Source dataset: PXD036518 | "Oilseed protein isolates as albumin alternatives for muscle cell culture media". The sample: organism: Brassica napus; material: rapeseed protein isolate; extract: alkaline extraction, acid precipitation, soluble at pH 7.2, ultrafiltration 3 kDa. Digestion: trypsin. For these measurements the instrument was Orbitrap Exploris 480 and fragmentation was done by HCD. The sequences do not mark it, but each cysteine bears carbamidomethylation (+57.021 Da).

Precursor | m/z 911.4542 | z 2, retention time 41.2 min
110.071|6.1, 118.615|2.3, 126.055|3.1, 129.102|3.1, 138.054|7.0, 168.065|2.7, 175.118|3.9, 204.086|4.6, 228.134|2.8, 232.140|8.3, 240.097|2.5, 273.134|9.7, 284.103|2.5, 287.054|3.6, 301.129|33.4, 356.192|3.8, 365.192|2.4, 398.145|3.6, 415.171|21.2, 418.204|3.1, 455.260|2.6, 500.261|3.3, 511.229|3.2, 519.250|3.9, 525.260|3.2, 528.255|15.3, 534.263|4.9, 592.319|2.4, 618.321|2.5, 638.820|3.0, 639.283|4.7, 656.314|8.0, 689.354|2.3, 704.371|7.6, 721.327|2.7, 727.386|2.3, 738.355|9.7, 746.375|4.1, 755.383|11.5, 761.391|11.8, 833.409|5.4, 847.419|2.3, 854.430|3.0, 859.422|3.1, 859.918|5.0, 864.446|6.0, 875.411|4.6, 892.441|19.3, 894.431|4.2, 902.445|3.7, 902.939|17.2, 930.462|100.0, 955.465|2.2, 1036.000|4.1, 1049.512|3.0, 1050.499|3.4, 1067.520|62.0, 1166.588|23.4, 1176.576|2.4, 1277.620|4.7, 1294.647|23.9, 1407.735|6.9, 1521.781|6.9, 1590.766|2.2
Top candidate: NWNIQVHPSGAVTGEGR, 0.99
Modified residues: none; Elemental formula: C78H120N26O25; Precursor error: +1.1 ppm; Share of listed intensity explained: 90%; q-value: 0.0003; Taxon: Brassica napus; Precursor neutral mass: 1820.894 Da; Stretches of unproven order: G14-E15
What each peak is:
Imm-H 110.071
y(1) 175.118
NI internal 228.134
y(2) 232.140
a(2) 273.134
b(2)-17 284.103
b(2) 301.129
NIQ internal 356.192
QVH internal 365.192
b(3)-17 398.145
b(3) 415.171
y(4) 418.204
NIQV internal 455.260
a(4) 500.261
b(4)-17 511.229
y(5) 519.250
y(11)-18(2+) 525.260
b(4) 528.255
y(11)(2+) 534.263
y(6) 618.321
y(13)-18(2+) 638.820
b(5)-17 639.283
b(5) 656.314
y(7) 689.354
y(14)(2+) 704.371
a(6) 727.386
b(6)-17 738.355
y(8) 746.375
b(6) 755.383
y(15)(2+) 761.391
y(9) 833.409
y(16)(2+) 854.430
a(7) 864.446
b(7)-17 875.411
b(7) 892.441
precursor-18(2+) 902.445
precursor-17(2+) 902.939
y(10) 930.462
y(11)-18 1049.512
y(11)-17 1050.499
y(11) 1067.520
y(12) 1166.588
y(13)-17 1277.620
y(13) 1294.647
y(14) 1407.735
y(15) 1521.781
b(15) 1590.766